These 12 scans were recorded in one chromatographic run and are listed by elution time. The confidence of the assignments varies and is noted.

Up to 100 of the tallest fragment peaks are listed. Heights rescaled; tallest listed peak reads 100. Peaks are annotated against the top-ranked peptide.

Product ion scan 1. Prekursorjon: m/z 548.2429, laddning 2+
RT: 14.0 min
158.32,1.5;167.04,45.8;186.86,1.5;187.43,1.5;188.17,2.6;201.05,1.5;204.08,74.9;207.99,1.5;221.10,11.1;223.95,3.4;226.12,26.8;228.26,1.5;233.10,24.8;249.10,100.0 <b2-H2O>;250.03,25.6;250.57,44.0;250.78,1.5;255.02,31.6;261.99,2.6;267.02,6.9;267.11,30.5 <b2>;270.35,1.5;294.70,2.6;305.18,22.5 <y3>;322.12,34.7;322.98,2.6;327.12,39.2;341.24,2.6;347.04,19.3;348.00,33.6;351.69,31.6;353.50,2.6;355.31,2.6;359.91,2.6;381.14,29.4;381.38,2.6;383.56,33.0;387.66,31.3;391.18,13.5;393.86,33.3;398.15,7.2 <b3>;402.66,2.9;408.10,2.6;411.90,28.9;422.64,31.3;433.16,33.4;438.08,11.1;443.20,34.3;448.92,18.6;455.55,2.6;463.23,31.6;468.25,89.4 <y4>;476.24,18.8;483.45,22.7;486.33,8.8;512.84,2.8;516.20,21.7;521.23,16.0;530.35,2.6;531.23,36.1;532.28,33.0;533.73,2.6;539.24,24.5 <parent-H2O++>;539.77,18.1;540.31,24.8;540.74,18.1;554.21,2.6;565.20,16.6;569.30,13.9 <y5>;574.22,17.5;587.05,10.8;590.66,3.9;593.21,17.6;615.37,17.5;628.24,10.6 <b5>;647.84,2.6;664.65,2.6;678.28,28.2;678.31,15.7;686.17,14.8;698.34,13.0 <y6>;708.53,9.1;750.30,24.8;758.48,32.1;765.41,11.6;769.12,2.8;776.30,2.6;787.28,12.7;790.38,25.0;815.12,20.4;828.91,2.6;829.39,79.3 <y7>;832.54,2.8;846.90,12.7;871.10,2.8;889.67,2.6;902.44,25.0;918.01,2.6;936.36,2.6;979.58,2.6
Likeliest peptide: EHMETYGTK (near certain, 99%)
Cleavages seen: 5 of 8
Residues the ladder does not order: E1-H2, G7-K9

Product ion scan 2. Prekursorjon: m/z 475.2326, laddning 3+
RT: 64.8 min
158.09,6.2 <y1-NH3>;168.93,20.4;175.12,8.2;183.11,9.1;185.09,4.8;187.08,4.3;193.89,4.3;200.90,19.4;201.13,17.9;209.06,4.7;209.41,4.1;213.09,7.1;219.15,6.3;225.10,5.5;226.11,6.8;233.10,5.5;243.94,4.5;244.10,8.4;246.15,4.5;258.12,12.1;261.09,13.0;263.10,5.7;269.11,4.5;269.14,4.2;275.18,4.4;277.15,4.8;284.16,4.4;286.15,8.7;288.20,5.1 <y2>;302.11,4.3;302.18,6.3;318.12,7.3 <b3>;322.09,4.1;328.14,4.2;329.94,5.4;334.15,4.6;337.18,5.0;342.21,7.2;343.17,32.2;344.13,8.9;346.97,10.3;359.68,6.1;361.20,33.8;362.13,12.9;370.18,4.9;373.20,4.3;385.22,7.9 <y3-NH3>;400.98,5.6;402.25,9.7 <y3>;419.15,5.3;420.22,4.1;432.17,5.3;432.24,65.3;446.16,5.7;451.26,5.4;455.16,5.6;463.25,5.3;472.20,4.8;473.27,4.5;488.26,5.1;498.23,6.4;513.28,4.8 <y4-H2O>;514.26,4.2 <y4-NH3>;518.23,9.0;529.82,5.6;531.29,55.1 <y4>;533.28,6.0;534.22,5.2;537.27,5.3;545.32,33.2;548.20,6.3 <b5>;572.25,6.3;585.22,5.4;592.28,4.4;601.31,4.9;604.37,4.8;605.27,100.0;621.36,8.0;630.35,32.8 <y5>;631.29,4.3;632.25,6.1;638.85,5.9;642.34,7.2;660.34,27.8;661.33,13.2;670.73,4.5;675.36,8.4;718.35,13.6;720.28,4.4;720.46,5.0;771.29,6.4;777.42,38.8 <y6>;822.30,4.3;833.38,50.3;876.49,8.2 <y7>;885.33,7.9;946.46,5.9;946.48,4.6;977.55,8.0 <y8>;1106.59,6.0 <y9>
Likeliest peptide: GEMETVFVENLR (near certain, 99%)
Cleavages seen: 8 of 11
Residues the ladder does not order: G1-M3, L11-R12

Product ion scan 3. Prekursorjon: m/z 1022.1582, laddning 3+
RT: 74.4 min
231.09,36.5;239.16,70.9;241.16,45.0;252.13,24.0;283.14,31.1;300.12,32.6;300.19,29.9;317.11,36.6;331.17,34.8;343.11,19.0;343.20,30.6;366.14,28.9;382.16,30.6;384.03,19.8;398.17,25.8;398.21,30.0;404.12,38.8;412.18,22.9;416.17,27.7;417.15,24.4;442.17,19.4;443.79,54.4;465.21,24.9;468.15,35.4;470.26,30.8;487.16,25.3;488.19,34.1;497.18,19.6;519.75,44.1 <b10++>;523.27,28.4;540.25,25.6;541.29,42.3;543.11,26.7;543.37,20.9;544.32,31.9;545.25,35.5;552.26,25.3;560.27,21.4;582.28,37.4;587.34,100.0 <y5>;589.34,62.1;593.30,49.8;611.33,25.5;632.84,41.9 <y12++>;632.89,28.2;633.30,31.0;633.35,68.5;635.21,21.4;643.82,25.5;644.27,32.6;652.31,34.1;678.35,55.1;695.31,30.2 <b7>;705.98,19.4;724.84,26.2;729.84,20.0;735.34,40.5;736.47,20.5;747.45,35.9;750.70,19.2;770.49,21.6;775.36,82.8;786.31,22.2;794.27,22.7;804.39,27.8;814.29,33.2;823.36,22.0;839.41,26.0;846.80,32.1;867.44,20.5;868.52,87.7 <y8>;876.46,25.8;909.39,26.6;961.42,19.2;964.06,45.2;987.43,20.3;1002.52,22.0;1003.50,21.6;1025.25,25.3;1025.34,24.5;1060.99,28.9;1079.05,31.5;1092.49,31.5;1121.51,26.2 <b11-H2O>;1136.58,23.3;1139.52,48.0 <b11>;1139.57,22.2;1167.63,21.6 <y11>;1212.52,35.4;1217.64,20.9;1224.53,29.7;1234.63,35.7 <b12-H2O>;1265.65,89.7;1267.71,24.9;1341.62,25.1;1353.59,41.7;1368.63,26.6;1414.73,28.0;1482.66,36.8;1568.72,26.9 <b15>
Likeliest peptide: NADLHSGTELTLDNSMTPPSDPALPLETK (very likely, 90%)
Cleavages seen: 8 of 28
Residues the ladder does not order: N1-G7, T8-L10, L12-S15, M16-T17, P19-D21, P22-L24, P25-K29

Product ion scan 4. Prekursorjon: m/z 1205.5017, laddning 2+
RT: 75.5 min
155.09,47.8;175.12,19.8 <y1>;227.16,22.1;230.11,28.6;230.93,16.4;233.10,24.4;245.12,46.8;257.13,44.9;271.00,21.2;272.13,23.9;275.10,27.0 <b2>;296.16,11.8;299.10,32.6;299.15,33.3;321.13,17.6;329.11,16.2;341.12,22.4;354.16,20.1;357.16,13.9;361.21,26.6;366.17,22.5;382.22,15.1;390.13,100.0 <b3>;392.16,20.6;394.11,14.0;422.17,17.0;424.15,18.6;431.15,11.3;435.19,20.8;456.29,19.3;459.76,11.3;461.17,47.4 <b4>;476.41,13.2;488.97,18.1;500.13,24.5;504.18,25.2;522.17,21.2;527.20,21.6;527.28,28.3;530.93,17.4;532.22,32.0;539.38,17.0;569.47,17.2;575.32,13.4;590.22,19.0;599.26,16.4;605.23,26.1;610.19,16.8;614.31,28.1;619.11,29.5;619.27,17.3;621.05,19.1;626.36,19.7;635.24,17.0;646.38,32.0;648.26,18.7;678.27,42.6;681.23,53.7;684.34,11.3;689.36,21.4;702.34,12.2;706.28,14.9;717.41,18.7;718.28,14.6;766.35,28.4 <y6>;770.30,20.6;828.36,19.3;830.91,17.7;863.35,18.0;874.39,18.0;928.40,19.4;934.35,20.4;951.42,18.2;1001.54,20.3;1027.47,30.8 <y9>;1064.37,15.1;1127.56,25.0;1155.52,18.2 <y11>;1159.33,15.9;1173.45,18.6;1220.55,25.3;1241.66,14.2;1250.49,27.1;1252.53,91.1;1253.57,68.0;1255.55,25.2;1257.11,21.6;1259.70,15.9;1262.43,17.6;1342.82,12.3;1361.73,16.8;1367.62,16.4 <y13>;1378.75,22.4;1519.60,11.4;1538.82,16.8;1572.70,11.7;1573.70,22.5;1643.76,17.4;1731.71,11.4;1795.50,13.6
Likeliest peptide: (pyro)-QYDAYGSAGFDPGASSSGQGYWR (very likely, 90%)
Cleavages seen: 8 of 22
Residues the ladder does not order: Q1-Y2, Y5-F10, D11-P12, G13-A14, G18-W22

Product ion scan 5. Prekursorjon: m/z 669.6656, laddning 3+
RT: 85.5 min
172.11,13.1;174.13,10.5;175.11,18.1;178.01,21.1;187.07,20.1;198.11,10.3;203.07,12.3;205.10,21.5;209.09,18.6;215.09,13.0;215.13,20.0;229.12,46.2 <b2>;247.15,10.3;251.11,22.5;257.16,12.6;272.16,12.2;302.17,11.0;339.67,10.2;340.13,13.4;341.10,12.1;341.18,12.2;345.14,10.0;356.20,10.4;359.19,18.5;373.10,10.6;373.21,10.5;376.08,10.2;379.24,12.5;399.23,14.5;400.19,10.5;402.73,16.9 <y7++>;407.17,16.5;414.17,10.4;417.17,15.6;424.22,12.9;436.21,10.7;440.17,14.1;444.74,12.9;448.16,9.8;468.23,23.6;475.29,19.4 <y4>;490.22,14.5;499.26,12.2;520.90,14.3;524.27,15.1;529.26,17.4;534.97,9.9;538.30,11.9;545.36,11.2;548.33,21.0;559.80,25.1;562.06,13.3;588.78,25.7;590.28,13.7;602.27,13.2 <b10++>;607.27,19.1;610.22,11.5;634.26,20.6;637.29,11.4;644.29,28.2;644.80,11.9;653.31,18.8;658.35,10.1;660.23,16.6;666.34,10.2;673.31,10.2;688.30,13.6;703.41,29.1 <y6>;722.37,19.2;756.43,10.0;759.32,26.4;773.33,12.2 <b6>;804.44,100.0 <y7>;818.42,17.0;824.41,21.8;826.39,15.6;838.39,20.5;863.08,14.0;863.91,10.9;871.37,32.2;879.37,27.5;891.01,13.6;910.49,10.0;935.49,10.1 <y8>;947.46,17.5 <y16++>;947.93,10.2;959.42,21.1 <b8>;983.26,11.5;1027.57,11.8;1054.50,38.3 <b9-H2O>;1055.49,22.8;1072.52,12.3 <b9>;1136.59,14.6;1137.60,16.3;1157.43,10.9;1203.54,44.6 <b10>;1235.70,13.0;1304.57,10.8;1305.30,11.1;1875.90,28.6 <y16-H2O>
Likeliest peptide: LDMFEHVSLMTLDSLQK (near certain, 99%)
Cleavages seen: 8 of 16
Residues the ladder does not order: M3-H6, V7-S8, L12-D13, S14-K17

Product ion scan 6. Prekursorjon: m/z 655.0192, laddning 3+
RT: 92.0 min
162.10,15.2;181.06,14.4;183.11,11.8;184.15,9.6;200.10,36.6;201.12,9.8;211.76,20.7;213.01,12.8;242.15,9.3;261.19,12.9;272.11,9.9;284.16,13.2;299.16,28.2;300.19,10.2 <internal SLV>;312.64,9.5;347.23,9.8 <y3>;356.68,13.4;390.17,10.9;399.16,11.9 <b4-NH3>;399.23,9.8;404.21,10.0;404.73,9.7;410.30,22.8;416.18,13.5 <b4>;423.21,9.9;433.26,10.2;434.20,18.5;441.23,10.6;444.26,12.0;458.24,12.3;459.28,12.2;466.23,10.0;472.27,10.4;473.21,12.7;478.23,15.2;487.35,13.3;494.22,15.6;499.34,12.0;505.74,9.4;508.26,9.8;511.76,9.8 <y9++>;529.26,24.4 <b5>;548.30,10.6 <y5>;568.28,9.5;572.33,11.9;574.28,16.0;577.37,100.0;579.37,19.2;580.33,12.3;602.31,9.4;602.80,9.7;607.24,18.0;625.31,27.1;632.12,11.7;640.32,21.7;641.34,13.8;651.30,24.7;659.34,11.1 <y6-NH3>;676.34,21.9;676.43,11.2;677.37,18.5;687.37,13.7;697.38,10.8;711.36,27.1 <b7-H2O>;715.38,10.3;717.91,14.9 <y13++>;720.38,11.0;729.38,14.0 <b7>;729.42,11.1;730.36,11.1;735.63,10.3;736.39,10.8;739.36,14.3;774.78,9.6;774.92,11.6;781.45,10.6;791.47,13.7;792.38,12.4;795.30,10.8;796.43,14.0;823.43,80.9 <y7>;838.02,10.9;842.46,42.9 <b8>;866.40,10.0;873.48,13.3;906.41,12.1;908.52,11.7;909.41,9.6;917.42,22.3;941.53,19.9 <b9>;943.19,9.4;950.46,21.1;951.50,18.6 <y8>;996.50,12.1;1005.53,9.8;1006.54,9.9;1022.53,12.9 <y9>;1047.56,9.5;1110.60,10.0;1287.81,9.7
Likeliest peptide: ASEQILSLVAQFQSNSKL (near certain, 99%)
Cleavages seen: 9 of 17
Residues the ladder does not order: A1-Q4, L6-S7, F12-Q13, S14-N15, S16-L18

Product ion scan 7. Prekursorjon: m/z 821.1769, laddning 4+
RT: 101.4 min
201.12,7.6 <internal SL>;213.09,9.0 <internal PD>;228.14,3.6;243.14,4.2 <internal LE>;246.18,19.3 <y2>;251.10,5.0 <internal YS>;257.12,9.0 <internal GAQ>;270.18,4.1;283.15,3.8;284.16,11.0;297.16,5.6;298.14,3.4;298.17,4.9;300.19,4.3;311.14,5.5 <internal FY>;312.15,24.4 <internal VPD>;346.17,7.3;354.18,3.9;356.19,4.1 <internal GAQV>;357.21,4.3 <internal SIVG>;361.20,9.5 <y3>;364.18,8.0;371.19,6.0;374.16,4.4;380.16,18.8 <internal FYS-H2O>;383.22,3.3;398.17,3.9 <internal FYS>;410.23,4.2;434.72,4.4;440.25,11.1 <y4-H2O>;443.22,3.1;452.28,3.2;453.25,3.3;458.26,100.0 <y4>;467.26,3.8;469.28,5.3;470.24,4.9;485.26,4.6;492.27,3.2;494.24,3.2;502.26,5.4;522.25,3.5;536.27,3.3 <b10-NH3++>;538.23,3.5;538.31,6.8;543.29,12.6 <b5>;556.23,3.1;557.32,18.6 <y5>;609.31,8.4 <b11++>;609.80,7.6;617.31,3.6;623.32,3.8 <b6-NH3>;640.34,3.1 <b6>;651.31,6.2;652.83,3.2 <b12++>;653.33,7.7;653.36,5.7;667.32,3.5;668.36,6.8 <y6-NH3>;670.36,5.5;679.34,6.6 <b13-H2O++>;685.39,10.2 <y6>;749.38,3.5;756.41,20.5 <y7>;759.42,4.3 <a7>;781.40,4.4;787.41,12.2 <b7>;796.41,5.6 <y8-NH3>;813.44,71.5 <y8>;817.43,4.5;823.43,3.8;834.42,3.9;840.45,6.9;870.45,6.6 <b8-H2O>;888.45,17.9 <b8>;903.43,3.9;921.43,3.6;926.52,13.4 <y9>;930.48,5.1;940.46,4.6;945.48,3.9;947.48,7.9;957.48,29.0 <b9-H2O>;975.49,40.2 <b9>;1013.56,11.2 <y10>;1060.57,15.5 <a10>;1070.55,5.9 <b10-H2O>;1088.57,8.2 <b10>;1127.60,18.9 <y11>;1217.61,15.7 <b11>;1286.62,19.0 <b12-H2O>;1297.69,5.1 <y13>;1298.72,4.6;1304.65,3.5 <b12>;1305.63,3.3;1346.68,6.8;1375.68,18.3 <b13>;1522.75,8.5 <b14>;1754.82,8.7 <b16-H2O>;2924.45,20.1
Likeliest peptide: ASLDRPFTSLESAFYSIVGLNSLGAQVPDVK (near certain, 99%)
Cleavages seen: 21 of 30
Residues the ladder does not order: A1-R5, Y15-V18, G19-L20, V30-K31

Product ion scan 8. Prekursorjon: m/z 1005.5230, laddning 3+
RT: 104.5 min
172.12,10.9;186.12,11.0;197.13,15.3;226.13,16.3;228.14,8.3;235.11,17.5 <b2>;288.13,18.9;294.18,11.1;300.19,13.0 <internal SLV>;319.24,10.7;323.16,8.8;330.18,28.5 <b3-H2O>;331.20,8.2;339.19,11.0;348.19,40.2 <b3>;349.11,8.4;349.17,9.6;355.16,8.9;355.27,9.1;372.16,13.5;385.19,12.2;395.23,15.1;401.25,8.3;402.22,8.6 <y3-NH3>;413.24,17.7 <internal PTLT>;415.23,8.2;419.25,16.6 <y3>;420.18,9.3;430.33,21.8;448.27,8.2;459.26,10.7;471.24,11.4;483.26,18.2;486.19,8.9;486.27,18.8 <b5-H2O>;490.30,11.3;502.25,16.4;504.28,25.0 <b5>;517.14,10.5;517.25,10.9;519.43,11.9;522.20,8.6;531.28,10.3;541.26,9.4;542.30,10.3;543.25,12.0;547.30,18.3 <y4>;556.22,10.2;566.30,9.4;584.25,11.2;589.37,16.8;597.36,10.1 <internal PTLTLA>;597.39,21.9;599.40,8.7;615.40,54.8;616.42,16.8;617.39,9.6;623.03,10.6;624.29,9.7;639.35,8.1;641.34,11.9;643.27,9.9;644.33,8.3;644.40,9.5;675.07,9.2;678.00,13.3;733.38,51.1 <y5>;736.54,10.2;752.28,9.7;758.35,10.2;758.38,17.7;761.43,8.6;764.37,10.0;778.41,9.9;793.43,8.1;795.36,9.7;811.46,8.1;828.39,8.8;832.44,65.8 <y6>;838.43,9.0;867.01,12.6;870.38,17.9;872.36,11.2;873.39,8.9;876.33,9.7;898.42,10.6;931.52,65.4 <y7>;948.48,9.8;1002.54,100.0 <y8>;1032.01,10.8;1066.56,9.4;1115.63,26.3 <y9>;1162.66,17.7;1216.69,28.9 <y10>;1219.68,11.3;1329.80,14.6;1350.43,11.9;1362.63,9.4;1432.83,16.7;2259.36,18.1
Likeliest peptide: FSLVGIGGQDLNDGNPTLTLAVVWQLMR (very likely, 90%)
Cleavages seen: 11 of 27
Residues the ladder does not order: F1-S2, V4-G5, I6-L18, L26-R28

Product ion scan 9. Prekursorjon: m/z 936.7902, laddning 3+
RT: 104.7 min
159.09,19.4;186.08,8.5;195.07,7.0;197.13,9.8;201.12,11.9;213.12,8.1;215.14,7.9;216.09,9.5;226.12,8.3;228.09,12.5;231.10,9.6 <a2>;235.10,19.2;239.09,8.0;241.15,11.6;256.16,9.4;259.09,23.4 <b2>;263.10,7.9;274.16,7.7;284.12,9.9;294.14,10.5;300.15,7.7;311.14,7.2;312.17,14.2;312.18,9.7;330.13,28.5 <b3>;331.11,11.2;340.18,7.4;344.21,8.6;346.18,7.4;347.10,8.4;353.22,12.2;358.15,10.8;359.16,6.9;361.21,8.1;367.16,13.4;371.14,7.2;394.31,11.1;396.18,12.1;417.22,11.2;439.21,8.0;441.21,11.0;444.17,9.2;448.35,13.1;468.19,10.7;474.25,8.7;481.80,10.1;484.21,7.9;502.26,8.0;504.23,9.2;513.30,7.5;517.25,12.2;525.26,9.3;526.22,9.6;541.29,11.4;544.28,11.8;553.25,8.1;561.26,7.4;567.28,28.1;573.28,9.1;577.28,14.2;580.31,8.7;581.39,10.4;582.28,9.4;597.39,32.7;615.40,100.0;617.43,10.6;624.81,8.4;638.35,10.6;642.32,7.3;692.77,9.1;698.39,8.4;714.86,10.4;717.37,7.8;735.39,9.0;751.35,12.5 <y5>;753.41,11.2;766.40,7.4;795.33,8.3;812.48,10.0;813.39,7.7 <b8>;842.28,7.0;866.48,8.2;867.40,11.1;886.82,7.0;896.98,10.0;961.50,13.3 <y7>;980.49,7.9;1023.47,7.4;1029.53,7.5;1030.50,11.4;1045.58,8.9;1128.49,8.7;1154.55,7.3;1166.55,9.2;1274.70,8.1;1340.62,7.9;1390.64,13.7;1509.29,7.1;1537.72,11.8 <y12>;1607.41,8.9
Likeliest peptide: EEAMPAALMTLLFSNIDPIYEFHR (very likely, 90%)
Cleavages seen: 6 of 23
Residues the ladder does not order: M4-L8, M9-L12, F13-D17, P18-I19, Y20-R24

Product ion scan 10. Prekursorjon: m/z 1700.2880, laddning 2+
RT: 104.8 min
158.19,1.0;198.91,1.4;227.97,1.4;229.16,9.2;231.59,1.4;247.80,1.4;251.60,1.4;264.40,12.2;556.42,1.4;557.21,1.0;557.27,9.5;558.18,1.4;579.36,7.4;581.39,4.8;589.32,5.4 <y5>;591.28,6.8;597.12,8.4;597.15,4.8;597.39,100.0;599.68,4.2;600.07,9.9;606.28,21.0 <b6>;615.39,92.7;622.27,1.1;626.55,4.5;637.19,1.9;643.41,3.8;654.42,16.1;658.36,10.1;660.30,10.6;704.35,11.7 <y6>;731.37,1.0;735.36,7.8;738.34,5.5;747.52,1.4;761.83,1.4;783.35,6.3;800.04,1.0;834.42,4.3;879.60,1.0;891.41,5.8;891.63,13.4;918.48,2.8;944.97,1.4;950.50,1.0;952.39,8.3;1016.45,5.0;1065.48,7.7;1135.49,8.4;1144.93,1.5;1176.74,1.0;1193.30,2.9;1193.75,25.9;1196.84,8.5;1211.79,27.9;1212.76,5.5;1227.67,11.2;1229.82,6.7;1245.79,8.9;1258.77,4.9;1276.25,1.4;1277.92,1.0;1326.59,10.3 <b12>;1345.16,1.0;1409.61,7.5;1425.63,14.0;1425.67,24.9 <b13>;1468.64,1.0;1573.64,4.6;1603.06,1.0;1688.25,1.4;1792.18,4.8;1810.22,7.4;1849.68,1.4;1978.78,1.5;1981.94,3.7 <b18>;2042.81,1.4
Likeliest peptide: FSGTNVETDFVEVPSQMLENWVWDVDSLR (toss-up, 60%); alternatively none of these (toss-up, 40%)

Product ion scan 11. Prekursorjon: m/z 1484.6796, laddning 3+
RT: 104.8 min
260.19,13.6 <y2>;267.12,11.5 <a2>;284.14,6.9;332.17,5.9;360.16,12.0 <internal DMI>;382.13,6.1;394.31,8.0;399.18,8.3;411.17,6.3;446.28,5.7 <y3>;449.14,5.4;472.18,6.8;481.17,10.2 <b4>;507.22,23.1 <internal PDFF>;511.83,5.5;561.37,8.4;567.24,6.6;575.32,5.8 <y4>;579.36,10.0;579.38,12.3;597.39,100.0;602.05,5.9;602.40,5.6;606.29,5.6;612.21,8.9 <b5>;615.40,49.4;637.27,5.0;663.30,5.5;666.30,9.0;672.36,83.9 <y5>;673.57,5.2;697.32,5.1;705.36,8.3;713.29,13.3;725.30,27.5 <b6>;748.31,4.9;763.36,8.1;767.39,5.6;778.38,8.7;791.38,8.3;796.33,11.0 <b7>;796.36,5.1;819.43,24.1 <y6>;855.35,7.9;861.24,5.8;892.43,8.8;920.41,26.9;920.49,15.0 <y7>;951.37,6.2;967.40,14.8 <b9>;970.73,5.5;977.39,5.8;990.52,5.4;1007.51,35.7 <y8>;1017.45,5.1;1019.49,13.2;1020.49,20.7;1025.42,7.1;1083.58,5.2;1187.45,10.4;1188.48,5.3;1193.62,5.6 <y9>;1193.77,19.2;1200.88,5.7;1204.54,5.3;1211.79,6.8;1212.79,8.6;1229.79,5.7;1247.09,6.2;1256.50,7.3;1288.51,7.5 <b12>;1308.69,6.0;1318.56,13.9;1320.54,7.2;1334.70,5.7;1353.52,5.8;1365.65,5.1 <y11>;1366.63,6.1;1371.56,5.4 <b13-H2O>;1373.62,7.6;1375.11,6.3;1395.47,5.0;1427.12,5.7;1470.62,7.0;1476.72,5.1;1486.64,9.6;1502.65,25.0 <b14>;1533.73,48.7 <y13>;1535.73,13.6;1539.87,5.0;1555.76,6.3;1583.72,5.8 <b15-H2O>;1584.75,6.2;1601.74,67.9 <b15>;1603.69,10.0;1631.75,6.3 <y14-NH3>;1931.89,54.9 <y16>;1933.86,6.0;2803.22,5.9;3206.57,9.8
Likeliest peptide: YMADMIAGNGYTTIVPDFFVGQEPWDPAGDWSTFPEWLK (very likely, 90%)
Cleavages seen: 19 of 38
Residues the ladder does not order: Y1-D4, G8-N9, G10-T12, T13-I14, P16-E23, P24-D26, P27-A28, G29-D30, L38-K39

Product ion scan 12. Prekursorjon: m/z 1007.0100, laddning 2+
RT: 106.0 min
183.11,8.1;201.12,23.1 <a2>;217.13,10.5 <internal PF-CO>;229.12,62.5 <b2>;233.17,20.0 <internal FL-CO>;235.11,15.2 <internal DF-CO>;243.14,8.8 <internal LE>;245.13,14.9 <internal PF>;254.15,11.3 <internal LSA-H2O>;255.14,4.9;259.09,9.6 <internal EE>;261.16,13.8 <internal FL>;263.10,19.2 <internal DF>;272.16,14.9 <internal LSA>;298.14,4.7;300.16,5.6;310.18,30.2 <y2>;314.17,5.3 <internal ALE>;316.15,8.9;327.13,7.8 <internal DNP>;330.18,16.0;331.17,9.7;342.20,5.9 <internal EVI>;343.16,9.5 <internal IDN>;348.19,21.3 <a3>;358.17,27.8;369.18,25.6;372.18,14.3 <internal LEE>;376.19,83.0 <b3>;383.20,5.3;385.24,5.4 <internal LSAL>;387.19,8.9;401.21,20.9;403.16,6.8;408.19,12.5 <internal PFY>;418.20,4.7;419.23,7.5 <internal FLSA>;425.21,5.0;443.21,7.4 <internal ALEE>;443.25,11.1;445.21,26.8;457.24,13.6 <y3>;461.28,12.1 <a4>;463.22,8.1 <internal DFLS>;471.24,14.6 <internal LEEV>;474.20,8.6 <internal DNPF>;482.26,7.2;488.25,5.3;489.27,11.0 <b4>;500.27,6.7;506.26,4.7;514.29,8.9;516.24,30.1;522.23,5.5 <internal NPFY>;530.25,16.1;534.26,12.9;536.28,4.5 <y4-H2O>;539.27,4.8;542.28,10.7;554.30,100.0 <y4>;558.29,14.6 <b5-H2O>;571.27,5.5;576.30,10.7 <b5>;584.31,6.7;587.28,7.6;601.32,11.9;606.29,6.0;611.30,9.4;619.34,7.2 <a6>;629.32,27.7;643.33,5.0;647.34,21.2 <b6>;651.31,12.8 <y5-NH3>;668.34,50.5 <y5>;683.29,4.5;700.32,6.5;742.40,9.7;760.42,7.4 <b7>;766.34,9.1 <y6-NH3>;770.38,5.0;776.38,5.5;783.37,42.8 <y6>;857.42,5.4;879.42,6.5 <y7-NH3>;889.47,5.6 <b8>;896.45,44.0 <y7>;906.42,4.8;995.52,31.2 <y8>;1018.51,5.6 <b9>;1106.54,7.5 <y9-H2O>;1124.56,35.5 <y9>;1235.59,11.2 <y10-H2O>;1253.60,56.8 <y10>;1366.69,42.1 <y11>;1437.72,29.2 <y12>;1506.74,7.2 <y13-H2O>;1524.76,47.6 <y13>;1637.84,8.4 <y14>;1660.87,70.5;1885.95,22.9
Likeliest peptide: LDFLSALEEVIDNPFYK (near certain, 99%)
Cleavages seen: 14 of 16
Residues the ladder does not order: L1-D2, Y16-K17

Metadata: The biological source of the sample is Rattus norvegicus. The sample was digested using trypsin. The spectra were recorded on impact II.